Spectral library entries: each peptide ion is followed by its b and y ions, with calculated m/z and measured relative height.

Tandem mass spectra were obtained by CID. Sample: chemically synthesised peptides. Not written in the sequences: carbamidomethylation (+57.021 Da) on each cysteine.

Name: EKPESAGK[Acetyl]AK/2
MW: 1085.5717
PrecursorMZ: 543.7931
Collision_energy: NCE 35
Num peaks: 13
258.145 3 b2
415.224 18 y8++
445.277 5 y4
470.740 1 b9++
479.272 7 y9++
484.240 2 b4
516.314 4 y5
571.272 1 b5
603.346 7 y6
642.309 1 b6
732.389 3 y7
829.441 100 y8
940.473 2 b9

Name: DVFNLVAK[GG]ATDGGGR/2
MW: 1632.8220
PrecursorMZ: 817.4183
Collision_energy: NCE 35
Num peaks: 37
289.162 4 y3
317.151 2 y7++
346.183 37 y4
362.171 3 b3
438.220 1 y8++
461.210 49 y5
476.214 9 b4
501.274 2 b8++
523.273 4 y10++
536.793 2 b9++
562.258 52 y6
579.815 2 y11++
587.317 2 b10++
589.298 41 b5
633.295 86 y7
636.836 21 y12++
644.830 6 b11++
673.341 2 b12++
688.366 35 b6
701.852 10 b13++
710.371 30 y13++
730.362 4 b14++
759.404 25 b7
759.905 47 y14++
875.433 49 y8
946.470 100 y9
1001.541 24 b8
1045.538 60 y10
1072.579 15 b9
1158.623 12 y11
1173.626 23 b10
1272.666 6 y12
1288.653 15 b11
1345.675 2 b12
1402.696 2 b13
1419.734 2 y13
1459.718 2 b14

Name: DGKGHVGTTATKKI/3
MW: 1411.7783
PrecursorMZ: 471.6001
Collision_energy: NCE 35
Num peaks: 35
194.650 1 y3++
248.119 2 b5++
260.197 11 y2
280.692 1 y5++
297.653 5 b6++
301.151 1 b3
326.164 8 b7++
331.216 3 y6++
358.172 2 b4
376.688 6 b8++
381.740 3 y7++
388.292 2 y3
410.250 11 y8++
427.212 28 b9++
459.785 100 y9++
462.730 4 b10++
489.340 6 y4
495.231 28 b5
513.254 3 b11++
528.314 3 y10++
556.825 15 y11++
560.377 11 y5
577.302 8 b12++
594.299 6 b6
620.872 3 y12++
641.349 29 b13++
649.383 2 y13++
651.321 7 b7
661.424 8 y6
752.369 2 b8
762.472 4 y7
819.493 8 y8
853.416 1 b9
924.453 1 b10
1025.501 3 b11

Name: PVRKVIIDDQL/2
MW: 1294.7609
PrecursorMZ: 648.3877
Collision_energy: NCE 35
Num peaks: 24
197.128 4 b2
260.160 14 y2
347.242 2 b6++
353.230 6 b3
375.187 10 y3
403.784 2 b7++
461.298 29 b8++
472.277 13 y8++
481.325 10 b4
490.214 9 y4
518.811 48 b9++
550.327 5 y9++
580.393 31 b5
582.840 100 b10++
599.861 4 y10++
603.298 22 y5
693.477 47 b6
716.383 9 y6
806.561 63 b7
815.451 3 y7
921.588 52 b8
943.546 4 y8
1036.615 60 b9
1099.647 1 y9

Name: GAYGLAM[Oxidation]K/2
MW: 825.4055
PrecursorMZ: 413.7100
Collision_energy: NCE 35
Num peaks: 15
129.066 16 b2
147.113 10 y1
268.149 12 y5++
292.129 12 b3
294.148 6 y2
349.151 7 b4
349.681 100 y6++
365.185 32 y3
385.199 9 y7++
462.235 11 b5
478.269 7 y4
533.272 8 b6
535.291 39 y5
680.307 19 b7
698.354 32 y6

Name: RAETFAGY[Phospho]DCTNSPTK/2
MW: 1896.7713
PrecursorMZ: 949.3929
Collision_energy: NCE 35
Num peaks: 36
345.213 18 y3
357.188 12 b3
432.245 19 y4
458.236 9 b4
488.700 2 b8++
546.288 8 y5
583.215 3 y9++
605.304 25 b5
647.336 8 y6
676.341 31 b6
676.753 7 b11++
720.779 1 y12++
733.363 12 b7
771.303 4 y13++
777.290 6 b13++
807.367 78 y7
825.816 3 b14++
835.824 3 y14++
871.342 2 y15++
876.340 22 b15++
922.393 40 y8
976.392 13 b8
1091.419 100 b9
1165.423 4 y9
1222.445 20 y10
1251.450 7 b10
1293.482 27 y11
1352.498 7 b11
1440.550 7 y12
1466.541 29 b12
1541.598 26 y13
1553.573 17 b13
1650.625 2 b14
1670.640 5 y14
1741.677 2 y15
1751.673 3 b15

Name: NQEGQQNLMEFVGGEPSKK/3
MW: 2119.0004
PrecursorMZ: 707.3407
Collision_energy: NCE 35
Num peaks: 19
243.109 5 b2
372.151 4 b3
429.173 1 b4
459.293 3 y4
557.231 2 b5
588.335 1 y5
604.803 1 y11++
645.357 4 y6
661.345 3 y12++
685.290 8 b6
718.366 5 y13++
782.395 11 y14++
801.446 2 y8
846.425 6 y15++
874.935 66 y16++
912.417 1 b8
939.457 100 y17++
948.515 2 y9
987.455 1 b18++